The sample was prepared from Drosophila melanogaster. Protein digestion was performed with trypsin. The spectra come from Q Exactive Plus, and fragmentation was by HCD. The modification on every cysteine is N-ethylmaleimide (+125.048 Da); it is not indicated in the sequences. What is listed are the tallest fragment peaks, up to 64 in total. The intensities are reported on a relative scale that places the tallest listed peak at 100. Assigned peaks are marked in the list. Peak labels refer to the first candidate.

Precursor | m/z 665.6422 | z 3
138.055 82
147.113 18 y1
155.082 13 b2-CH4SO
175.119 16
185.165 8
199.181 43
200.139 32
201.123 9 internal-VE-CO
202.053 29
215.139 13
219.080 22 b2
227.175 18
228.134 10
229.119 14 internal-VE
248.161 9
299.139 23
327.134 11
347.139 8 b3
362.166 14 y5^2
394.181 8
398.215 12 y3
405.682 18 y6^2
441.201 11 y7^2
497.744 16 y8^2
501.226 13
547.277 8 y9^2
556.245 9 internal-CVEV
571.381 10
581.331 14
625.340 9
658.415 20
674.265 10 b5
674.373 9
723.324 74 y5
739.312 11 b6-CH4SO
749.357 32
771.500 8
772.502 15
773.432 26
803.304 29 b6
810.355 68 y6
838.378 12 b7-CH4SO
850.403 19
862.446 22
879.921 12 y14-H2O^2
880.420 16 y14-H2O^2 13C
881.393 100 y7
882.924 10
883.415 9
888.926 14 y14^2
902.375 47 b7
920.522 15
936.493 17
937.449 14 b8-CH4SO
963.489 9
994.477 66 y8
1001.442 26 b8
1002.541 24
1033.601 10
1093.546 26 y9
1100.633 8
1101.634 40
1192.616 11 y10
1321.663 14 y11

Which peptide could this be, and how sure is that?
AM(ox)QCVEVVLASPCHNK [0.99]

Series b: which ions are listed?
b2, b3, b5, b6, b7 and b8.

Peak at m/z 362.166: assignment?
At m/z 362.166: y5^2, corresponding to the last 5 residues (PCHNK), charge 2+.

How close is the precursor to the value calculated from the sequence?
-0.6 ppm, based on a calculated m/z of 665.6426.

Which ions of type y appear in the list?
y1, y3, y5, y6, y7, y8, y9, y10, y11 and y14.